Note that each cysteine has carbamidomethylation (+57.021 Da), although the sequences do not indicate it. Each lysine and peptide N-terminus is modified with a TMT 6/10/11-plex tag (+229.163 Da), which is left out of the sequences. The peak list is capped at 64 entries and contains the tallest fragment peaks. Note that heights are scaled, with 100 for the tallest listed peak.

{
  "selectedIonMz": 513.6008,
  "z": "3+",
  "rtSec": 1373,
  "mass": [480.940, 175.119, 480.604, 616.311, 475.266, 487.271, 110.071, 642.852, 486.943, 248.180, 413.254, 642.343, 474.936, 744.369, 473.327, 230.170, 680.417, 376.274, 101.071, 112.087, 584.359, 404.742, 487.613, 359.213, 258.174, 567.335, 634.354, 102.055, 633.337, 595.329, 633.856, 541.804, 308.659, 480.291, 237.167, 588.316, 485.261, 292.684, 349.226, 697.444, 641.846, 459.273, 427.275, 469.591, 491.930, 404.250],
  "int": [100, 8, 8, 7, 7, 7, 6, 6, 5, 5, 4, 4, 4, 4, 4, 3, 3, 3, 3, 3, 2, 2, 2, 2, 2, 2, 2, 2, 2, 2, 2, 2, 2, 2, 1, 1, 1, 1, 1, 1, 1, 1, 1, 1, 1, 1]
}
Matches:
1) EQEQLS(ph)ALRR [0.99]
PTMs: phosphorylation on S6 | Calculated monoisotopic mass: 1537.7817 Da | Explained intensity: 68% | Backbone bonds with an ion: 6 of 9 | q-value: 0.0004 | Species: Danio rerio | Precursor neutral mass: 1537.781 Da
Ion assignments: 480.940 -> p-H3PO4³⁺ | 175.119 -> y1 | 616.311 -> b3 | 487.271 -> b2 | 413.254 -> y7-H3PO4²⁺ | 744.369 -> b4 | 230.170 -> whole tag | 101.071 -> Q immonium | 112.087 -> R-NH3 immonium | 584.359 -> y5-H3PO4 | 359.213 -> b1 | 258.174 -> y4²⁺ | 634.354 -> b9-H3PO4²⁺ M+1 | 102.055 -> E immonium | 633.856 -> b9-H3PO4²⁺ | 541.804 -> y9-H3PO4²⁺ | 588.316 -> a3 | 292.684 -> y5-H3PO4²⁺ | 349.226 -> y6-H3PO4²⁺ | 697.444 -> y6-H3PO4 | 459.273 -> a2 | 427.275 -> y3-NH3

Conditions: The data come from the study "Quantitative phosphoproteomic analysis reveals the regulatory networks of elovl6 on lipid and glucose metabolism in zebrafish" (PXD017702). Origin (species): Danio rerio. Recorded for this sample: material: liver; extract: IMAC phosphopeptide enrichment; tmt mix: wild type and elovl6 knockout livers. Peptides were produced with trypsin as the protease. Fragmentation: HCD; instrument: Q Exactive Plus.